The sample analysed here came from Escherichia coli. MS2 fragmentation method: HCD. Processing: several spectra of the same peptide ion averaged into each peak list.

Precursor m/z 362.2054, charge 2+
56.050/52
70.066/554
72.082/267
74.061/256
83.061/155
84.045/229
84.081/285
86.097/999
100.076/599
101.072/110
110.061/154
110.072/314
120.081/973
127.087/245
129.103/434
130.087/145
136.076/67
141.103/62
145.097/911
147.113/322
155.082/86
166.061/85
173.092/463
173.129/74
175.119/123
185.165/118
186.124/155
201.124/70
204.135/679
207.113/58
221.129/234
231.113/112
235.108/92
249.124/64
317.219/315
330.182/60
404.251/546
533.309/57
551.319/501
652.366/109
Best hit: ATFSLGK
Match probability: 0.99
PTMs: none
Molecular formula: C33H54N8O10
Stretches of unproven order: none
Ion assignments: [(86.097, "Imm-L/I"), (120.081, "Imm-F"), (145.097, "a2+"), (204.135, "y2+"), (404.251, "y4+"), (551.319, "y5+"), (173.092, "b2+"), (129.103, "y1-H2O+"), (147.113, "y1+"), (317.219, "y3+"), (84.081, "Imm-K-NH3"), (74.061, "Imm-T"), (221.129, "internal-TF-CO"), (186.124, "y2-H2O+"), (130.087, "y1-NH3+"), (231.113, "internal-TF-H2O"), (652.366, "y6+"), (235.108, "internal-FS"), (155.082, "b2-H2O+"), (173.129, "internal-SL-CO"), (201.124, "internal-SL"), (249.124, "internal-TF"), (207.113, "internal-FS-CO"), (533.309, "y5-H2O+")]